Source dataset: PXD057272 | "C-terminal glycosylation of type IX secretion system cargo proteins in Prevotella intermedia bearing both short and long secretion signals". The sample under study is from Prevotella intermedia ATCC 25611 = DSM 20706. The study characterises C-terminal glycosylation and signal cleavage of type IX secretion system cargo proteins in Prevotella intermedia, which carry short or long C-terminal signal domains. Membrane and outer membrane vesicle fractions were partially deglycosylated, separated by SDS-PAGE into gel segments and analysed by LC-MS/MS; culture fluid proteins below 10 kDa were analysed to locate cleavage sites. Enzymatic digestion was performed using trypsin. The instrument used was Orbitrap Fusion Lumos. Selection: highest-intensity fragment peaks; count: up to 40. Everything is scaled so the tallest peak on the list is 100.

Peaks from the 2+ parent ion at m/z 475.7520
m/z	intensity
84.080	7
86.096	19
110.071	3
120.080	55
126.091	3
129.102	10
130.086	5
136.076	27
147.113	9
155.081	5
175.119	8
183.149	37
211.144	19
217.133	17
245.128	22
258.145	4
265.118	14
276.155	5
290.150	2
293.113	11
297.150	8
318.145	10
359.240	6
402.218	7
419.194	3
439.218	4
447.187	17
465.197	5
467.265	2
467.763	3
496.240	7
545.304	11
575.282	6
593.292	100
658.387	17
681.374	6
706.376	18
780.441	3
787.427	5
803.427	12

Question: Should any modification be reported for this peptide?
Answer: Nope.

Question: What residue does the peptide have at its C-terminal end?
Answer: Arginine (R).

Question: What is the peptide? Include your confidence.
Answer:
1. YEIADALR: very high

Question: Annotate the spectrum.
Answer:
86.096 imm(L/I)
136.076 imm(Y)
175.119 y1
265.118 a2
293.113 b2
359.240 y3
545.304 y5
658.387 y6
787.427 y7

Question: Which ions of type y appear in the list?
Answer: y1, y3, y5, y6 and y7.

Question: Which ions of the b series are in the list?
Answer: b2.

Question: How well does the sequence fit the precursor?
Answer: Since the calculated m/z is 475.7507, the error works out to +2.7 ppm.